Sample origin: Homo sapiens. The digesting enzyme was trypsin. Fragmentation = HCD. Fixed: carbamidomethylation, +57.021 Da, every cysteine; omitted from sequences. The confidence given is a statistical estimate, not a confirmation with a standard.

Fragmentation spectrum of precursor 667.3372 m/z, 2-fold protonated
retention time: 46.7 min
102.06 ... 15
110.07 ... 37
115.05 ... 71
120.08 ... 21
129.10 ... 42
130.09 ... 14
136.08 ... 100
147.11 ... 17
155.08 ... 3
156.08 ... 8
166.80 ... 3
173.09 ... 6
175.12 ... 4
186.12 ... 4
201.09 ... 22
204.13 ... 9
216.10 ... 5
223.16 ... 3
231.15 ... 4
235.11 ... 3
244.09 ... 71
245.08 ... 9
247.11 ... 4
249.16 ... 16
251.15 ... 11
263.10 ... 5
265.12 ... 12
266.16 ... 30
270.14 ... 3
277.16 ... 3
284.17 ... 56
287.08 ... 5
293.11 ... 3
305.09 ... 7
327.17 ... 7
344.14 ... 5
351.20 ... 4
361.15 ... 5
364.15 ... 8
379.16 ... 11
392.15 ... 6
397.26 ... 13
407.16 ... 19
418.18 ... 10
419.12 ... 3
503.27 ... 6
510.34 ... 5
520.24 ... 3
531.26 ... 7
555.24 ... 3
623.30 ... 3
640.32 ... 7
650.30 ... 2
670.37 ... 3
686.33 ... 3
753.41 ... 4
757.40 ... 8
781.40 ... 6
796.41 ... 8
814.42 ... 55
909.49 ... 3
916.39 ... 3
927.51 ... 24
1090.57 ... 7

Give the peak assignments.
m/z 147.11: y1 +K
m/z 284.17: y2 +H
m/z 397.26: y3 +L
m/z 510.34: y4 +L
m/z 670.37: y5 +C
m/z 757.40: y6 +S
m/z 814.42: y7 +G
m/z 927.51: y8 +L
m/z 1090.57: y9 +Y
m/z 115.05: b1 +[Carbamyl]-A
m/z 244.09: b2 +E
m/z 407.16: b3 +Y
m/z 520.24: b4 +L
m/z 129.10: y1-H2O
m/z 130.09: y1-NH3
m/z 266.16: y2-H2O
m/z 796.41: y7-H2O
m/z 909.49: y8-H2O
m/z 216.10: a2
m/z 379.16: a3
m/z 223.16: internal-LH-CO
m/z 249.16: internal-YL-CO
m/z 251.15: internal-LH
m/z 265.12: internal-EY-CO
m/z 277.16: internal-YL
m/z 287.08: internal-GSC-H2O
m/z 293.11: internal-EY
m/z 305.09: internal-GSC
m/z 361.15: internal-SCL
m/z 418.18: internal-LGSC
m/z 102.06: immonium E
m/z 110.07: immonium H
m/z 136.08: immonium Y

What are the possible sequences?
[Carbamyl]-AEYLGSCLLHK
Est. probability: 99%

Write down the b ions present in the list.
b1, b2, b3 and b4.